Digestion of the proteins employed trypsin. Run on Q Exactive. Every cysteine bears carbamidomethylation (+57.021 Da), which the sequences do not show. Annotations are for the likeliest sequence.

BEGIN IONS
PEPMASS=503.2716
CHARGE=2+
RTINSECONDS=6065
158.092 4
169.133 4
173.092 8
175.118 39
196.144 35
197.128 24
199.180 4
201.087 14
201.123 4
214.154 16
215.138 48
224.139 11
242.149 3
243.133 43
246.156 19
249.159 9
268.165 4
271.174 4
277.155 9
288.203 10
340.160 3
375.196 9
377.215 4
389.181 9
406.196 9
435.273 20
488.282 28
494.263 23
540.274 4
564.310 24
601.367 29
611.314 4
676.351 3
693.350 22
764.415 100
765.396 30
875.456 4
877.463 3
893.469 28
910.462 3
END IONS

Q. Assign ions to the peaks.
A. 175.118 -> y1 +R; 288.203 -> y2 +I; 435.273 -> y3 +F; 564.310 -> y4 +E; 693.350 -> y5 +E; 877.463 -> y7 +LA; 242.149 -> b2 +QL; 158.092 -> y1-NH3; 271.174 -> y2-NH3; 224.139 -> b2-H2O; 214.154 -> a2; 494.263 -> precursor-H2O 2+

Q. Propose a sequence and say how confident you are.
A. QLAEEFIR
How sure: 0.99

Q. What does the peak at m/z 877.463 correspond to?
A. You are looking at y7 at m/z 877.463, which corresponds to the last 7 residues (LAEEFIR), charge 1+.

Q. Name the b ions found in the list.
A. b2.